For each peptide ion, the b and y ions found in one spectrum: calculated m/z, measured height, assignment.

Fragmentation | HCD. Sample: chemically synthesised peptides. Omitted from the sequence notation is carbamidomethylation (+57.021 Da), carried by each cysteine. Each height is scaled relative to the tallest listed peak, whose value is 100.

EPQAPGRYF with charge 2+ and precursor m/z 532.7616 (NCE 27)
166.0863 5 (y1)
320.1661 10 (y5++)
355.6847 1 (y6++)
426.1983 1 (b4)
468.2403 5 (y8++)
542.2722 6 (y4)
639.3250 100 (y5)
710.3621 19 (y6)
838.4206 8 (y7)

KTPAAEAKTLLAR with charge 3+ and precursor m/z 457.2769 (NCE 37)
175.1190 29 (y1)
230.1499 8 (b2)
246.1561 12 (y2)
351.2371 6 (y6++)
359.2401 31 (y3)
386.7556 8 (y7++)
451.2769 6 (y8++)
469.2769 2 (b5)
472.3242 39 (y4)
486.7955 22 (y9++)
522.3140 27 (y10++)
570.8404 37 (y11++)
573.3719 100 (y5)
621.3643 4 (y12++)
669.3566 4 (b7)
701.4669 39 (y6)
772.5040 51 (y7)
901.5466 33 (y8)
972.5837 43 (y9)
1043.6207 33 (y10)

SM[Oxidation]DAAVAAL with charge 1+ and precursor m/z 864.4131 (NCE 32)
132.1019 1 (y1)
203.1390 5 (y2)
235.0747 30 (b2)
274.1761 5 (y3)
350.1017 78 (b3)
373.2445 3 (y4)
421.1388 86 (b4)
492.1759 100 (b5)
591.2443 35 (b6)
662.2814 23 (b7)
733.3185 10 (b8)

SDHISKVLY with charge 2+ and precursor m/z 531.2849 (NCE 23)
182.0812 28 (y1)
203.0663 1 (b2)
295.1652 24 (y2)
340.1252 25 (b3)
384.2060 4 (b7++)
394.2336 2 (y3)
430.2554 76 (y7++)
440.7480 100 (b8++)
453.2092 20 (b4)
487.7689 5 (y8++)
540.2413 6 (b5)
609.3607 29 (y5)
668.3362 10 (b6)
722.4447 18 (y6)
767.4046 27 (b7)
859.5036 2 (y7)
880.4887 28 (b8)

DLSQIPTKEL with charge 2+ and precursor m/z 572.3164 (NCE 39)
132.1019 13 (y1)
229.1183 87 (b2)
261.1445 3 (y2)
294.1736 5 (y5++)
316.1503 15 (b3)
389.2395 51 (y3)
444.2089 13 (b4)
490.2871 13 (y4)
557.2930 5 (b5)
587.3399 100 (y5)
700.4240 15 (y6)
915.5146 5 (y8)

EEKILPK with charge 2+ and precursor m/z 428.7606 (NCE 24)
147.1128 29 (y1)
244.1656 100 (y2)
259.0925 5 (b2)
299.7180 12 (y5++)
357.2496 39 (y3)
364.2393 12 (y6++)
387.1874 3 (b3)
470.3337 13 (y4)
500.2715 10 (b4)
598.4286 18 (y5)
613.3555 16 (b5)
710.4083 8 (b6)
727.4713 1 (y6)

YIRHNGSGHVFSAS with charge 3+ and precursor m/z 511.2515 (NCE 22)
106.0499 70 (y1)
177.0870 21 (y2)
264.1190 9 (y3)
285.6610 3 (b4++)
342.6824 6 (b5++)
371.1932 8 (b6++)
411.1874 8 (y4)
561.2836 59 (b10++)
570.3147 7 (b4)
628.3000 10 (y12++)
634.8178 54 (b11++)
678.3338 71 (b12++)
704.3362 5 (y7)
713.8524 100 (b13++)

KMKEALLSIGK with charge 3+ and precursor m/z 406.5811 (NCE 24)
147.1128 11 (y1)
202.6288 3 (y4++)
204.1343 31 (y2)
259.1438 4 (b4++)
259.1708 15 (y5++)
260.1427 5 (b2)
294.6623 6 (b5++)
315.7129 5 (y6++)
317.2183 21 (y3)
351.2044 25 (b6++)
404.2504 100 (y4)
407.7464 11 (b7++)
479.8002 6 (y9++)
517.3344 77 (y5)
536.3152 6 (b10++)
545.3204 37 (y10++)
588.3174 12 (b5)
630.4185 14 (y6)
701.4014 27 (b6)
814.4855 2 (b7)
830.4982 8 (y8)
901.5176 4 (b8)

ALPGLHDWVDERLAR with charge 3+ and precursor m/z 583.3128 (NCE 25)
185.1284 19 (b2)
322.6956 57 (y5++)
522.7829 10 (y8++)
580.2964 5 (y9++)
648.8258 14 (y10++)
733.8786 10 (y12++)
782.4050 100 (y13++)

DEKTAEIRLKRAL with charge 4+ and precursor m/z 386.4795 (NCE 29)
132.1019 3 (y1)
245.0768 6 (b2)
252.8449 2 (y6+++)
290.5396 27 (y7+++)
333.5538 3 (y8+++)
357.2328 7 (y9+++)
359.2401 3 (y3)
373.1718 4 (b3)
378.7638 25 (y6++)
390.9154 19 (y10+++)
433.6137 30 (y11+++)
435.3058 92 (y7++)
474.2195 8 (b4)
476.6279 7 (y12+++)
487.3351 2 (y4)
499.8271 100 (y8++)
535.3456 61 (y9++)
545.2566 3 (b5)
585.8695 61 (y10++)
600.4191 2 (y5)
649.9170 3 (y11++)
674.2991 1 (b6)